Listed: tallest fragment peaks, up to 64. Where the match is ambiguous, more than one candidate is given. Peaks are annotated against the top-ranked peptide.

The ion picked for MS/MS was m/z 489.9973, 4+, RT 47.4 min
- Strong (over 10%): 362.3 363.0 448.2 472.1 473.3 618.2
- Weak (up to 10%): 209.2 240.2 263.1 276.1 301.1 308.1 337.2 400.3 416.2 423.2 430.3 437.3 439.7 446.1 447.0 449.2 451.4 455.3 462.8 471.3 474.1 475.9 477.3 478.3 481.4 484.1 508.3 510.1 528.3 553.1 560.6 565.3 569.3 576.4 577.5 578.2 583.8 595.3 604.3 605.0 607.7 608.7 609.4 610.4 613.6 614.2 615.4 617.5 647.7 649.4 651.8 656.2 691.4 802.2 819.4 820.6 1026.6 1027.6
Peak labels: 301.1 is y3 +PGK, 448.2 is y4 +F, 362.3 is y6(2+) +FK, 209.2 is b2 +HA, 528.3 is b5 +FGD, 618.2 is b11(2+), 691.4 is b12(2+) +F, 430.3 is y4-H2O, 449.2 is y4+i
ID: HAFGDQYKATDFKFPGK
Assignment confidence: 0.99
Mods: none
Chemical formula: C92H129N23O25
Calculated monoisotopic mass: 1955.9530 Da
Mass error: +3.6 ppm
Explained intensity: 54%
Residues whose order the peaks leave open: H1-A2, F3-D5, Q6-D11, P15-K17

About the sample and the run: Enzyme: trypsin. Instrument: LTQ Orbitrap Elite. Fragment masses are of low resolution, good to about 0.5 m/z.